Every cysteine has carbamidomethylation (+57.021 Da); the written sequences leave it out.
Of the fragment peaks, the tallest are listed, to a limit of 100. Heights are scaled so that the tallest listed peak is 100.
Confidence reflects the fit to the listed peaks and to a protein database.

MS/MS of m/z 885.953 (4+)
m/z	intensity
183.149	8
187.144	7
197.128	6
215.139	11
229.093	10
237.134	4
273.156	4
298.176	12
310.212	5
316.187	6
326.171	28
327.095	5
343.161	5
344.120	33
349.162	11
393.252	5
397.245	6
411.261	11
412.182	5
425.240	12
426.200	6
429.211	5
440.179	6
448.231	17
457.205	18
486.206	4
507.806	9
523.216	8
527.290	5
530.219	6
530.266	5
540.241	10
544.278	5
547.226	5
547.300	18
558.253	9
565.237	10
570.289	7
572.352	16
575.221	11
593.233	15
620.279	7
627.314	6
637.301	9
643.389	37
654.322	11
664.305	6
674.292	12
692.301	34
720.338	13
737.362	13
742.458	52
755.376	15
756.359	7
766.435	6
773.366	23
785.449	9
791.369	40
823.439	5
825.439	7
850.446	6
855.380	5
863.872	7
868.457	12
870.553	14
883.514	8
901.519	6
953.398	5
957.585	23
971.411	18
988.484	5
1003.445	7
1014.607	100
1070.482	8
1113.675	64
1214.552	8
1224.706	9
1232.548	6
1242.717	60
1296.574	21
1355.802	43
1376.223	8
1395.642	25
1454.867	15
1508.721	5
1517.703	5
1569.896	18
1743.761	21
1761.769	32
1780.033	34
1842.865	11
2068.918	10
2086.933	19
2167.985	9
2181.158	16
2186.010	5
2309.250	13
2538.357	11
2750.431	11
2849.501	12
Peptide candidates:
#1 EDPNHVVPDTGAKGDNDPIDVIEVGSKVAGRGAVL: 99%
Modified residues: none; Monoisotopic mass: 3539.7856 Da; Bond coverage: 19 of 34; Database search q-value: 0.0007; Source protein: Inorganic pyrophosphatase 1 (pyp-1, Q18680); Position in protein: 245-279; Taxon: Caenorhabditis elegans; Residues the ladder does not order: E1-H5, P8-D9, T10-A12, G14-D17, G30-L35
Peaks accounted for:
VP internal 197.128
HV internal 237.134
GSK internal 273.156
DPI internal 326.171
PNH internal 349.162
PIDV internal 425.240
PNHV internal 448.231
y11^2+ 507.806
PNHVV internal 547.300
a5 565.237
PDTGAK internal 570.289
y6 572.352
b5-H2O 575.221
b5 593.233
b18^3+ 620.279
y7 643.389
a6 664.305
b6-H2O 674.292
b6 692.301
y8 742.458
b7-H2O 773.366
y16^2+ 785.449
b7 791.369
y9 870.553
y10 957.585
b9 1003.445
y11 1014.607
y12 1113.675
y13-H2O 1224.706
b12 1232.548
y13 1242.717
y14 1355.802
y15 1454.867
y16 1569.896
b17-H2O 1743.761
b17 1761.769
y18 1780.033
b20-H2O 2068.918
b20 2086.933
b21-H2O 2167.985
y22 2181.158
b21 2186.010
y23 2309.250
y26 2538.357
y28 2750.431
y29 2849.501

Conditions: Sampled organism(s): Caenorhabditis elegans. Sample details: strain: syp-4::ha(ie29); gfp::cosa-1(meIs8); genotype: HA-tagged SYP-4, GFP-tagged COSA-1; material: meiotic nuclei from germline; time: young adult (48 hours after L1); medium: peptone-enriched nematode growth medium with E. coli OP50; treatment: bait: anti-HA antibody (SYP-4::HA); extract: anti-HA immunoprecipitation, in-gel digestion. Digestion: chymotrypsin.